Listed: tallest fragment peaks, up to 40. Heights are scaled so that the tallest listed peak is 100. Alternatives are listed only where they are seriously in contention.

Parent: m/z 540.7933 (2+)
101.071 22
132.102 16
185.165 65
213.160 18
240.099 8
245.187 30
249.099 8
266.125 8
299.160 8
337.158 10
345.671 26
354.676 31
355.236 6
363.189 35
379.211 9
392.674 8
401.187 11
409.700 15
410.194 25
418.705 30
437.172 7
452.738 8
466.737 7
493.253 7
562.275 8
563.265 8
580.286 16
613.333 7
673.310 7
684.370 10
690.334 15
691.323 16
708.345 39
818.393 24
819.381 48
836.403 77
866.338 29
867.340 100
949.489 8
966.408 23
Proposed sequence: QHLGGSQQLL
Match confidence: 0.99
Modifications: none; Formula: C46H77N15O15; Precursor error: -0.3 ppm; Intensity explained: 60%; Cleavages seen: 7 of 9; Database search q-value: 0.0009; Source protein: Semenogelin-2 (SEMG2, Q02383); Protein's organism: Homo sapiens
Fragment assignments:
101.071 22 a1
132.102 16 y1
185.165 65 n/a
213.160 18 n/a
240.099 8 n/a
245.187 30 y2
249.099 8 b2-NH3
266.125 8 b2
299.160 8 n/a
337.158 10 n/a
345.671 26 b7-H2O++
354.676 31 b7++
355.236 6 y3-H2O
363.189 35 n/a
379.211 9 b3
392.674 8 n/a
401.187 11 n/a
409.700 15 b8-H2O++
410.194 25 b8-NH3++
418.705 30 b8++
437.172 7 n/a
452.738 8 n/a
466.737 7 b9-NH3++
493.253 7 b5
562.275 8 b6-H2O
563.265 8 b6-NH3
580.286 16 b6
613.333 7 n/a
673.310 7 n/a
684.370 10 y7-H2O
690.334 15 b7-H2O
691.323 16 b7-NH3
708.345 39 b7
818.393 24 b8-H2O
819.381 48 b8-NH3
836.403 77 b8
866.338 29 n/a
867.340 100 n/a
949.489 8 b9
966.408 23 n/a

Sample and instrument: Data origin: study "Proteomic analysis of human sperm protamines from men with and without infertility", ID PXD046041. Organism(s): Homo sapiens. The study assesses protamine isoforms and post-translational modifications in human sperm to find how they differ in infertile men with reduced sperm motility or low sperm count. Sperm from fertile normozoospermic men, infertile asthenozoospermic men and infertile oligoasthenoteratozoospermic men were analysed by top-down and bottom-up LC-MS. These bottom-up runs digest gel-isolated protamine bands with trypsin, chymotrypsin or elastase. Conditions of this sample: material: sperm; extract: acid-extracted protamines, gel bands of protamine 1 and 2. Proteolytic enzyme: trypsin. The instrument in this experiment was Orbitrap Fusion Lumos.